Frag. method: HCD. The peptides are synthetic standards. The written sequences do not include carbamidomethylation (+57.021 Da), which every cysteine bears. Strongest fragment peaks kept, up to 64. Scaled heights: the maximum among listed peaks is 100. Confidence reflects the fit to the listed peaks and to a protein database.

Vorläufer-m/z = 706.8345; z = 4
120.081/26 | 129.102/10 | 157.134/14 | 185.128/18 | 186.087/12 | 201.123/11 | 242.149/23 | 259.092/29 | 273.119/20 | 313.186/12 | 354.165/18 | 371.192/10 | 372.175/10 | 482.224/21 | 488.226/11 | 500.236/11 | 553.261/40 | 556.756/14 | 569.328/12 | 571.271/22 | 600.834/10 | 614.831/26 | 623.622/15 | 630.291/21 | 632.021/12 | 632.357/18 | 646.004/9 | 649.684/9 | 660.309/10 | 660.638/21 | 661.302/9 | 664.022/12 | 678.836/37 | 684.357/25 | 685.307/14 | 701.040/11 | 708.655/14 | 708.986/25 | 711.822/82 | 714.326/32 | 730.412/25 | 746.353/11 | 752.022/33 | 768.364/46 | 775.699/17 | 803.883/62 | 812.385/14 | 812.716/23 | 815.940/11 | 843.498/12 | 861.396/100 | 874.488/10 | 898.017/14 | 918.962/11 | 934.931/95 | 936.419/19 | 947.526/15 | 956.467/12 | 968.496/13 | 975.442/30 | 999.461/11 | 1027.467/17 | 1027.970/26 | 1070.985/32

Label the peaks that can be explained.
975.442,y8
488.226,y8 2+
556.756,y9 2+ +H
630.291,y10 2+ +F
711.822,y11 2+ +Y
768.364,y12 2+ +I
803.883,y13 2+ +A
861.396,y14 2+ +D
934.931,y15 2+ +F
623.622,y15 3+
1027.467,y17 2+ +GQ
1070.985,y18 2+ +S
714.326,y18 3+
752.022,y19 3+ +L
775.699,y20 3+ +A
259.092,b2 +EE
372.175,b3 +L
500.236,b4 +Q
571.271,b5 +A
684.357,b6 +L
956.467,b9 +SGQ
354.165,b3-H2O
482.224,b4-H2O
553.261,b5-H2O
157.134,internal AL-CO
185.128,internal AL
186.087,internal GQ
201.123,internal LS
242.149,internal LQ
273.119,internal SGQ
313.186,internal LQA
371.192,internal ELQ
120.081,immonium F
1027.970,y17 2+ isotope

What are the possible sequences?
EELQALSGQFDAIYFHPSTFHCAR - very strong, 99%

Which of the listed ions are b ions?
b2, b3, b4, b5, b6 and b9.

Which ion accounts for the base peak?
The ion y14 2+ gives the peak at m/z 861.396; it corresponds to the last 14 residues (DAIYFHPSTFHCAR), charge 2+.

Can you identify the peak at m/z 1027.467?
Assignment for m/z 1027.467: y17 2+, i.e. the last 17 residues (GQFDAIYFHPSTFHCAR), charge 2+.

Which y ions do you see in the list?
y8, y9, y10, y11, y12, y13, y14, y15, y17, y18, y19 and y20.